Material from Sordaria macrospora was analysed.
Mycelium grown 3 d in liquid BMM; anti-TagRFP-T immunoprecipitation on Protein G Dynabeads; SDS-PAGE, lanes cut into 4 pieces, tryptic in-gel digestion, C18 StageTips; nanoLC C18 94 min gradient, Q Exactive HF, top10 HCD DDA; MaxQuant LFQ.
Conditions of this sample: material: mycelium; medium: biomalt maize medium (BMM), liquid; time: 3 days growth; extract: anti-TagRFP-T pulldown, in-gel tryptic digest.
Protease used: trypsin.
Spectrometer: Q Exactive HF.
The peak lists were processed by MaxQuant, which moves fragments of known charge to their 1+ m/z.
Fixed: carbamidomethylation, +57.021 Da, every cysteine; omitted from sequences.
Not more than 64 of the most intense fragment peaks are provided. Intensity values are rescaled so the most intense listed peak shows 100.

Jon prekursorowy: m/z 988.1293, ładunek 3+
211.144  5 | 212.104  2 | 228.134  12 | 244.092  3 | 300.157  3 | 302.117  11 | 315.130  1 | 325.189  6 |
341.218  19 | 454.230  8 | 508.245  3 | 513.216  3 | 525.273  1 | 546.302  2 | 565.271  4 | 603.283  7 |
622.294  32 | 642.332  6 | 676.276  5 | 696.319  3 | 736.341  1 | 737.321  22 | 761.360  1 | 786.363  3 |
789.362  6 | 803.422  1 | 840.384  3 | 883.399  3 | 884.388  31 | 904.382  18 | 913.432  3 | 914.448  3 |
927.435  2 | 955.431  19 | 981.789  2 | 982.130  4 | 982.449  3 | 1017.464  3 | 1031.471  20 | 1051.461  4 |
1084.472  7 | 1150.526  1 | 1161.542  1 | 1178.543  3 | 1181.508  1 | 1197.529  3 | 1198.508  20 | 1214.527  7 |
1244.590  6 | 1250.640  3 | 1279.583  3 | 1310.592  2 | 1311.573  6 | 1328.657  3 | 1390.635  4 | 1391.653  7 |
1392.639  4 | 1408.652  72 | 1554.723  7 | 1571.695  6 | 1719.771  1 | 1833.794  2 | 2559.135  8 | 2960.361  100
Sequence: NLLPGM(+15.99)PNYLDFYPLNEAFN(+0.98)GGGFER, high; NLLP(+15.99)GMPNYLDFYPLNEAFN(+0.98)GGGFER, very low
Modifications: oxidation on M6 and deamidation on N20
Monoisotopic mass: 2961.3643 Da
Mass error: +0.6 ppm
Cleavages seen: 16 of 25
Protein: alpha-amylase (SMACR_03618, A0A8S9A1M9)
Taxon: Sordaria macrospora
Fragment matches (first sequence): int. LP = 211.144, int. PN = 212.104, b2 = 228.134, int. NE = 244.092, int. PGM(+15.99) = 302.117, int. NEA = 315.130, int. PLN = 325.189, b3 = 341.218, int. PLNE = 454.230, y4 = 508.245, y5 = 565.271, y6 = 622.294, b6 = 642.332, int. PGM(+15.99)PNY = 676.276, y13-NH3^2 = 696.319, y7 = 737.321, y14^2 = 786.363, y8 = 884.388, y9 = 955.431, precursor-H2O^3 = 982.130, precursor-NH3^3 = 982.449, y10 = 1084.472, y11-NH3 = 1181.508, y11 = 1198.508, b11 = 1244.590, y12 = 1311.573, y13-H2O = 1390.635, b12 = 1391.653, y13 = 1408.652, b13 = 1554.723, y14 = 1571.695, y16 = 1833.794